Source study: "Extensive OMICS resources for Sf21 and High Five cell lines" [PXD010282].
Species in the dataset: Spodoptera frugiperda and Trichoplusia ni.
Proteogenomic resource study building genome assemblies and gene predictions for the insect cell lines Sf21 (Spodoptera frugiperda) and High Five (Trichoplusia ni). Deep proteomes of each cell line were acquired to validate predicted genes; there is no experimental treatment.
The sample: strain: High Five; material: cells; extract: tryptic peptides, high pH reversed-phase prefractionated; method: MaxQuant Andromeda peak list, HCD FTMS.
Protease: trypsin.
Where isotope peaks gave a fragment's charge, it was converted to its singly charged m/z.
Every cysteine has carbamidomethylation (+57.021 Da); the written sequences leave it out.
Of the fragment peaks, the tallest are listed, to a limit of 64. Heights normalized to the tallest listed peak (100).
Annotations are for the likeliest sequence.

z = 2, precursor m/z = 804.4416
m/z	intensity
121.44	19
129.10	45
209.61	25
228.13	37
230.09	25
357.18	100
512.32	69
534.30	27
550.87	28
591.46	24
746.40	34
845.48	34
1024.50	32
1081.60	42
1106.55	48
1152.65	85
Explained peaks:
m/z 746.40: y6+
m/z 845.48: y7+
m/z 1081.60: y9+
m/z 1152.65: y10+
m/z 228.13: b2+
m/z 357.18: b3+
m/z 1106.55: b10+
m/z 129.10: y1-H2O+
Top hit: VQEVAHVVEDQVKK (secure, 99%)
Mods: none | Theoretical neutral mass: 1606.8679 Da | Precursor mass error: +0.5 ppm | Bond coverage: 7 of 13 | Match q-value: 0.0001 | Organism: Trichoplusia ni | Measured neutral mass: 1606.869 Da | Residues whose order the peaks leave open: V1-Q2, H6-V7, E9-D10, Q11-K14